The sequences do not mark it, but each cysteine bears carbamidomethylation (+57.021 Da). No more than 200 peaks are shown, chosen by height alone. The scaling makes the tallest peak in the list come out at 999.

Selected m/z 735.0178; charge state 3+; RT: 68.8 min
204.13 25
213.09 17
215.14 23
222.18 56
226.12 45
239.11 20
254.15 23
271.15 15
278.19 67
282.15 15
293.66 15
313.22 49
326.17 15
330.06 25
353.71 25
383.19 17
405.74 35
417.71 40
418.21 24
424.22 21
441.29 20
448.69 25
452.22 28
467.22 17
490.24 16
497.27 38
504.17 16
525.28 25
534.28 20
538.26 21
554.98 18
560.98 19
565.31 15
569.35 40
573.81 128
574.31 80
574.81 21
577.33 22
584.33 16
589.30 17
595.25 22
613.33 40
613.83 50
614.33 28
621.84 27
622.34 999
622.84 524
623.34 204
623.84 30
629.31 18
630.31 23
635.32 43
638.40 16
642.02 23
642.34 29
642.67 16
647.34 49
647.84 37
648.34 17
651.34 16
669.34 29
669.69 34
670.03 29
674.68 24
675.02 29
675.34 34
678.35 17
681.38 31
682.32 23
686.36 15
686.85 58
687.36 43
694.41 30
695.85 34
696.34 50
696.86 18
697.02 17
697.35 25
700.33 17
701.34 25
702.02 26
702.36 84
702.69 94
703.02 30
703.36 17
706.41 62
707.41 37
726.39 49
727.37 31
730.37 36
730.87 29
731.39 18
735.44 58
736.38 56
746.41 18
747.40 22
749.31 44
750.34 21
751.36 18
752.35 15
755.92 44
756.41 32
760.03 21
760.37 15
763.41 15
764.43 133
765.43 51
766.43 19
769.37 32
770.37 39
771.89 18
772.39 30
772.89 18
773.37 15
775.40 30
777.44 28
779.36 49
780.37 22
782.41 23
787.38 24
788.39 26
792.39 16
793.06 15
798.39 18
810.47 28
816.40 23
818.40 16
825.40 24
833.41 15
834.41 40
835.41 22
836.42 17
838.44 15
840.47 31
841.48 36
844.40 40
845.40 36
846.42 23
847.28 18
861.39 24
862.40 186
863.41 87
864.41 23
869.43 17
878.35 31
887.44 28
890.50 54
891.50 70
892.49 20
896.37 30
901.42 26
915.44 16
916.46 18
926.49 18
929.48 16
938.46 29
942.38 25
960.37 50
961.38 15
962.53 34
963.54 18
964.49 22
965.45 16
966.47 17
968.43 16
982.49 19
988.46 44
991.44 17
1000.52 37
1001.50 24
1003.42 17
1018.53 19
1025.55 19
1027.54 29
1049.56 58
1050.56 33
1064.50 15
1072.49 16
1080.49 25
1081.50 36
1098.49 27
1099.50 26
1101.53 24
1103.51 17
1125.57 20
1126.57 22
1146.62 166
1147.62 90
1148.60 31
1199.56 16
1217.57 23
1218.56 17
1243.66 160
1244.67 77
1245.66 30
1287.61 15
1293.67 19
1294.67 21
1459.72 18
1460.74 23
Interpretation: T[Phospho]PK[Label:2H(4)]DS[Phospho]PGIPPSANAHQLFR[Label:13C(6)]
Chance of being right: 99%
Runners-up: -
Mods: phosphorylation on T1, a SILAC label on K3, phosphorylation on S5 and a heavy SILAC label on R19
Theoretical neutral mass: 2202.0269 Da
Explained intensity: 49%
Backbone bonds with an ion: 11 of 18
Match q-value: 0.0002
From protein: Ribosomal protein S6 kinase alpha-3 (RPS6KA3, P51812)
Position in protein: 365-383
Neutral mass: 2202.032 Da
Peak labels: 282.15 = int(PPS), 313.22 = b3-H3PO4, 353.71 = y5++, 383.19 = a3, 441.29 = y3, 467.22 = int(PPSAN), 525.28 = y9++, 538.26 = int(PPSANA), 565.31 = y10-NH3++, 569.35 = y4, 573.81 = y10++, 574.31 = y10++ isotope, 574.81 = y10++ 2nd isotope, 595.25 = b5-H3PO4, 613.33 = y11-H2O++, 613.83 = y11-NH3++, 614.33 = y11-NH3++ isotope, 622.34 = y11++, 622.84 = y11++ isotope, 623.34 = y11++ 2nd isotope, 623.84 = y11++ 3rd isotope, 674.68 = y18+++, 675.02 = y18+++ isotope, 700.33 = b14-H3PO4++, 702.36 = precursor-H3PO4+++, 702.69 = precursor-H3PO4+++ isotope, 703.02 = precursor-H3PO4+++ 2nd isotope, 703.36 = precursor-H3PO4+++ 3rd isotope, 706.41 = y5, 747.40 = y14-NH3++, 755.92 = y14++, 756.41 = y14++ isotope, 777.44 = y6, 862.40 = b8-H3PO4, 863.41 = b8-H3PO4 isotope, 864.41 = b8-H3PO4 2nd isotope, 891.50 = y7, 942.38 = b8-H2O, 960.37 = b8, 961.38 = b8 isotope, 962.53 = y8, 1049.56 = y9, 1050.56 = y9 isotope, 1146.62 = y10, 1147.62 = y10 isotope, 1243.66 = y11, 1244.67 = y11 isotope

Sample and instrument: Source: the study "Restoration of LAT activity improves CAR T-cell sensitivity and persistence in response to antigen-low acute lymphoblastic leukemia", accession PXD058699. This one is from Homo sapiens. Conditions of this sample: strain: Jurkat (CD22BBz CAR clone) co-incubated with NALM6; material: cells; time: 15 min co-incubation; extract: phosphopeptides (TiO2 and Fe-NTA enrichment); fraction: high pH fraction 11. The protease used was trypsin. Mass spectrometer: Q Exactive HF-X. Fragmentation method: HCD.